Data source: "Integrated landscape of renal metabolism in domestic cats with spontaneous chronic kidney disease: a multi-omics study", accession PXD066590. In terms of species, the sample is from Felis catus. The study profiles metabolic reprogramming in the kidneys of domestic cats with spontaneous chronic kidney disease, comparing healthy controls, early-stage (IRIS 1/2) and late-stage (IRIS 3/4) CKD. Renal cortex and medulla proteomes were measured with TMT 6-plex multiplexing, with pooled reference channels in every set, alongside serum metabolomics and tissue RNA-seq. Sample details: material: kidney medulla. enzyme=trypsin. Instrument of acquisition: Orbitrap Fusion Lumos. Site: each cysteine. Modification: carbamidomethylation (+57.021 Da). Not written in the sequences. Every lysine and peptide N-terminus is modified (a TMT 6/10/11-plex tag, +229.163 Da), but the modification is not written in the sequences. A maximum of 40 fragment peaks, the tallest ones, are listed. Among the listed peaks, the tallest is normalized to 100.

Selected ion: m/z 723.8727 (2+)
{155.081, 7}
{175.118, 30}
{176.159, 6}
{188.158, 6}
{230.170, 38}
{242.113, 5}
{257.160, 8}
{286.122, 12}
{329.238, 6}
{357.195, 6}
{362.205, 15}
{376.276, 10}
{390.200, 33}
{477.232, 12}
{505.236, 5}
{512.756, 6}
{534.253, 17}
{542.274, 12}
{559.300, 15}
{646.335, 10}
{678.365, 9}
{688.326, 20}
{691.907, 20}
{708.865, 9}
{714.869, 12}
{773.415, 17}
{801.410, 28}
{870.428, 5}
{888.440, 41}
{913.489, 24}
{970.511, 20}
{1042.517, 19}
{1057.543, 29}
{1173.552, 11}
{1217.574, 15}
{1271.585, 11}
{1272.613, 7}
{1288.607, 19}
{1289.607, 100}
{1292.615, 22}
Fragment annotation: 155.081 int(GP), 175.118 y1, 230.170 tag ion, 242.113 int(SGP), 257.160 y2-17, 286.122 int(PGM), 362.205 a1, 390.200 b1, 477.232 b2, 534.253 b3, 542.274 y5-17, 559.300 y5, 646.335 y6, 688.326 b5, 714.869 prec-18^2, 773.415 a6, 801.410 b6, 870.428 b7-18, 888.440 b7, 913.489 y9, 970.511 y10, 1042.517 b9, 1057.543 y11, 1173.552 b10, 1272.613 b11
Leading candidate: CSGPGLSPGMVR (prob. 99%)
Mods: only the fixed ones | Formula: C57[13C]4H104N17[15N]O18S2 | Monoisotopic mass: 1445.7322 Da | Precursor mass error: -0.9 ppm | Cleavages seen: 9 of 11 | Source protein: Calponin-homology (CH) domain-containing protein (FLNA, A0ABI7VSR4) | Residues: 1453-1464 | Organism: Felis catus | Residues whose order the peaks leave open: P4-G5, P8-G9